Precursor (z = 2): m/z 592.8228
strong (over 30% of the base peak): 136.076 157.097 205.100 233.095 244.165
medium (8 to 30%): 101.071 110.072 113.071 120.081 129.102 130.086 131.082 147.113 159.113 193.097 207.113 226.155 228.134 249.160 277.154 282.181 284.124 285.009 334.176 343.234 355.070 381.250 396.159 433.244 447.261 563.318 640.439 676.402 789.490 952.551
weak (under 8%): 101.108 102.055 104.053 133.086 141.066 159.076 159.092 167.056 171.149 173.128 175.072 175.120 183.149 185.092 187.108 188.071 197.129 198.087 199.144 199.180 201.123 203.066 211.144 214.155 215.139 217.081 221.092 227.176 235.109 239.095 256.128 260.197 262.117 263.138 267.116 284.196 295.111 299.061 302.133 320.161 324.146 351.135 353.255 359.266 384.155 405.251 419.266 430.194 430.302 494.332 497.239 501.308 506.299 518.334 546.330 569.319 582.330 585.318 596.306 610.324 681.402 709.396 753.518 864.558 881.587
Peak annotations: y_1 +K (147.11), y_2 +P (244.17), y_3 +V (343.23), y_4 +Y (506.30), y_5 +G (563.32), y_6 +L (676.40), y_7 +L (789.49), y_8 +Y (952.55), b_2 +TM (233.10), b_3 +Y (396.16), y_1-H2O (129.10), y_1-NH3 (130.09), y_2-H2O (226.16), a_2 (205.10), int. GY-CO (193.10), int. VP (197.13), int. LL-CO (199.18), int. GY (221.09), int. LL (227.18), int. YL-CO (249.16), int. YV (263.14), int. MY-CO (267.12), int. YL (277.15), int. LLG (284.20), int. MY (295.11), int. GYV (320.16), int. LGY (334.18), int. LGYV (433.24), int. YLLG (447.26), imm(K) (101.11), imm(M) (104.05), imm(Y) (136.08)
Likeliest peptide: TMYLLGYVPK
Estimated probability: 99%
Chemical formula: C57H89N11O14S
Calculated monoisotopic mass: 1183.6311 Da
Precursor mass error: -0.1 ppm
Matched intensity: 55%
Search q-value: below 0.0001
Source protein: Coatomer subunit beta' (beta'COP, O62621)
Location: 562-571
Observed mass: 1183.631 Da

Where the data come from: organism=Drosophila melanogaster. Digestion enzyme: trypsin. Instrument used: Q Exactive. Fragmentation used: HCD.